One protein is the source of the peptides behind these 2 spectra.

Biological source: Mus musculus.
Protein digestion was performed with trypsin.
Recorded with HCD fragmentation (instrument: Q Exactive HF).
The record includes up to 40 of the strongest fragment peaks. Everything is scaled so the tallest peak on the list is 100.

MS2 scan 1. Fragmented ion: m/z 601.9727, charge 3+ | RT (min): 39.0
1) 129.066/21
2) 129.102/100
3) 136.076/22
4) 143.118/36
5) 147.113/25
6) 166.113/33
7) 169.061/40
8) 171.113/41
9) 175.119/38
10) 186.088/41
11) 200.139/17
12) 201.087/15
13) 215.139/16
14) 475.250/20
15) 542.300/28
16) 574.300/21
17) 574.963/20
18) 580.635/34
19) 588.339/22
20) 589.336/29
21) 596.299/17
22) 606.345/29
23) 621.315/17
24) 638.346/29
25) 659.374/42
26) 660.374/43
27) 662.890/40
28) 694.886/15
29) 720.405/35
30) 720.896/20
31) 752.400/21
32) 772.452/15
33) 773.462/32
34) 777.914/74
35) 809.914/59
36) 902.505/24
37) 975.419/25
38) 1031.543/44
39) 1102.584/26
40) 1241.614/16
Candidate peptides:
1. GQDDLKEQLAM[Oxidation]VERR - confident, 99%
Marked peaks: 166.11 y2++, 169.06 b2-NH3, 175.12 y1, 186.09 b2, 542.30 y4-NH3, 574.30 y9++, 580.64 p-CH4SO+++, 596.30 p-NH3+++, 606.35 y10-CH4SO++, 638.35 y10++, 662.89 y11-CH4SO++, 694.89 y11++, 720.41 y12-CH4SO++, 752.40 y12++, 777.91 y13-CH4SO++, 809.91 y13++

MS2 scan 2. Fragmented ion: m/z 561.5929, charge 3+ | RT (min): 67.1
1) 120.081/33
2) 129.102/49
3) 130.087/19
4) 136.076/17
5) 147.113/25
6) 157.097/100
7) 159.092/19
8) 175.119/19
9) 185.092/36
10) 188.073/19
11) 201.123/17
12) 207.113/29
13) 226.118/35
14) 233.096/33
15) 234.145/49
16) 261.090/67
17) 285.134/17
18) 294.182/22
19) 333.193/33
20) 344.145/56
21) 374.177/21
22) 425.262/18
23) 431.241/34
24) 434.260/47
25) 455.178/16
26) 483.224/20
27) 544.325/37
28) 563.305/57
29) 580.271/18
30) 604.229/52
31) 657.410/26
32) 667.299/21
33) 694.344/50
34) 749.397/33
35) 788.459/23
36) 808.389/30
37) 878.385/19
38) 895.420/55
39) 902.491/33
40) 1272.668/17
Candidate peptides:
1. MEIDDLASNMETVSK - confident, 99%
Marked peaks: 129.10 y1-H2O, 130.09 y1-NH3, 147.11 y1, 233.10 a2, 234.15 y2, 261.09 b2, 344.15 int. IDD, 374.18 b3, 434.26 y4, 563.31 y5, 604.23 b5, 694.34 y6, 808.39 y7, 878.39 y8-NH3, 895.42 y8
Likely co-fragmented peptide: SPPQEQINMLLHFK [z=3] - 185.09 b2, 294.18 y2, 431.24 y3, 544.33 y4, 657.41 y5, 902.49 y7

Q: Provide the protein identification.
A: Myosin-4 (Myh4, Q5SX39).